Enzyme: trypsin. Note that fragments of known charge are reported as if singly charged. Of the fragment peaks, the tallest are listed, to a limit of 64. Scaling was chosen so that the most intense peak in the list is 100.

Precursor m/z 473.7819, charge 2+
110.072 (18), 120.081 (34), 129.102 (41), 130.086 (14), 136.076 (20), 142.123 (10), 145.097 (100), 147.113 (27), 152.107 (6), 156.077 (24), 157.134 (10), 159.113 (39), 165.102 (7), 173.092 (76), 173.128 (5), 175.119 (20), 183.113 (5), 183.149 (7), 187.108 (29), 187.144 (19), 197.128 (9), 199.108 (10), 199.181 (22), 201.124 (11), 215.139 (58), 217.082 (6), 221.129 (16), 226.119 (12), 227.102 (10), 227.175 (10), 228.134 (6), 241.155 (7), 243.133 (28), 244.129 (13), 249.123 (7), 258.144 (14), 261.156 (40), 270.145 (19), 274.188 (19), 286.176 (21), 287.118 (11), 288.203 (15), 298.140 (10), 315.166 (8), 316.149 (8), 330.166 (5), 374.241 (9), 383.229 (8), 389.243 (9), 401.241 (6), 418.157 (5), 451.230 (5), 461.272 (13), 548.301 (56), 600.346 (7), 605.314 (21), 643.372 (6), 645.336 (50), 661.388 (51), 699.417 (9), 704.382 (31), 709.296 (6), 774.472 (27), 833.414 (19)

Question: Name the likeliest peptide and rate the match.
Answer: TAILSSLNK
Chance of being right: 99%

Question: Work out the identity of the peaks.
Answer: y1-H2O+ (129.102), y1-NH3+ (130.086), a2+ (145.097), y1+ (147.113), b2+ (173.092), y2-NH3+ (244.129), y2+ (261.156), b3+ (286.176), int SLN (315.166), y3+ (374.241), int ILSS (401.241), y4+ (461.272), y5+ (548.301), y6-H2O+ (643.372), y6+ (661.388), y7+ (774.472)